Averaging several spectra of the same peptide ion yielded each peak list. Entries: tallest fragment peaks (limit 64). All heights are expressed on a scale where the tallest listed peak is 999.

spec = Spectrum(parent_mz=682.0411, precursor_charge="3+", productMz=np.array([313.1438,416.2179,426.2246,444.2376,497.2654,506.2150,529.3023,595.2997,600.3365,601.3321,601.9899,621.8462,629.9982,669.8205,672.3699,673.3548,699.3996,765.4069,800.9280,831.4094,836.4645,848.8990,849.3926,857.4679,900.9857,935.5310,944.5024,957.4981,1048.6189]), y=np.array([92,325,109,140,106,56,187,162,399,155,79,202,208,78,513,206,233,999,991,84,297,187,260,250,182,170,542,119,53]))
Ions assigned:
416.2179: y4
529.3023: y5
600.3365: y6
699.3996: y7
836.4645: y8
935.5310: y9
1048.6189: y10
621.8462: y12^2
672.3699: y13^2
765.4069: y14^2
800.9280: y15^2
857.4679: y16^2
900.9857: y17^2
944.5024: y18^2
629.9982: y18^3
444.2376: b5
673.3548: b13^2
313.1438: b4-H2O
426.2246: b5-H2O
497.2654: b6-H2O
601.3321: y6+i
Interpretation: GVSSLAWTGHLVHVAIPGSR
How sure: very strong, 99%
Modified residues: none; Monoisotopic mass: 2043.1014 Da; Share of listed intensity explained: 86%; Order not shown by the fragments: G1-V2, G9-H10, P17-R20

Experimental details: The biological source of the sample is Zea mays. For these spectra the fragmentation method was CID.